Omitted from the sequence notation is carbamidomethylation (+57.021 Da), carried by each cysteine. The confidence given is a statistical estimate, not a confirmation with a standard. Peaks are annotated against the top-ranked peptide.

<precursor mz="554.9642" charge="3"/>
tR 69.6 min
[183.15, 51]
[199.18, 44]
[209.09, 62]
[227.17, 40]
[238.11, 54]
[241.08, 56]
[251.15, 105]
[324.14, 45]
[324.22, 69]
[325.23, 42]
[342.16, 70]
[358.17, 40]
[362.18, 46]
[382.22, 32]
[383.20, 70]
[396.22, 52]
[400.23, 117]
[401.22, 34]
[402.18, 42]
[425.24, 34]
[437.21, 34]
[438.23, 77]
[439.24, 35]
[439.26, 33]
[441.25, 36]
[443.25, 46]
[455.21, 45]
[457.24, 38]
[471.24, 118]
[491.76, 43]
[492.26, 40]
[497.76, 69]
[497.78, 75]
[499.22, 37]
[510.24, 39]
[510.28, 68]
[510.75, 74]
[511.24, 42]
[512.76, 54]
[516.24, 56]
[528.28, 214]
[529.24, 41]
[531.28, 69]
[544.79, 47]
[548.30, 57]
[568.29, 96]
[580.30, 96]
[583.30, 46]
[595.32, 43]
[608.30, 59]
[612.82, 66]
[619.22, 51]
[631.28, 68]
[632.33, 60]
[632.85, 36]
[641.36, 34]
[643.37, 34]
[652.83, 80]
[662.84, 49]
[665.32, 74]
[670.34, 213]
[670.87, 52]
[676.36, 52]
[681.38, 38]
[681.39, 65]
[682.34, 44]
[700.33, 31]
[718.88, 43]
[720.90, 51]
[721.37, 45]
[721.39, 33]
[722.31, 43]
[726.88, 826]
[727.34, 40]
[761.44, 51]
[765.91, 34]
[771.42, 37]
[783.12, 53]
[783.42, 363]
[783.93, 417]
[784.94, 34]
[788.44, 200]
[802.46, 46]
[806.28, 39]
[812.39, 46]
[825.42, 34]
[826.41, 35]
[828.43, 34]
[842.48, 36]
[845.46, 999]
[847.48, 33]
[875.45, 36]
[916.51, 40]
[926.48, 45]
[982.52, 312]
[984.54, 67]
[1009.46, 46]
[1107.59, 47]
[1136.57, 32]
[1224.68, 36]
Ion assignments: a2 = 183.15, internal LL = 227.17, b3 = 324.22, internal HGF = 342.16, y3-H2O = 382.22, y3-NH3 = 383.20, y3 = 400.23, b8 2+ = 438.23, b4 = 439.26, internal LLDE = 471.24, y8 2+ = 491.76, y4 = 528.28, y9 2+ = 548.30, b5 = 568.29, y10 2+ = 612.82, b11 2+ = 632.33, y5 = 641.36, y11 2+ = 670.34, b6 = 681.38, y12 2+ = 726.88, y6-NH3 = 771.42, y13 2+ = 783.42, y13 2+ 13C = 783.93, y6 = 788.44, y7-NH3 = 828.43, y7 = 845.46, b8 = 875.45, y8 = 982.52
Rank 1: PLLDELHGFLQPQR
How sure: 0.99
Chemical formula: C76H119N21O21 | Share of listed intensity explained: 58% | Bonds covered: 11 of 13 | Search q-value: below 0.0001

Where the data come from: Organism of origin: Homo sapiens. Recorded for this sample: material: esophagogastric junction tissue. Protease for the digest: trypsin. Acquired on autoflex.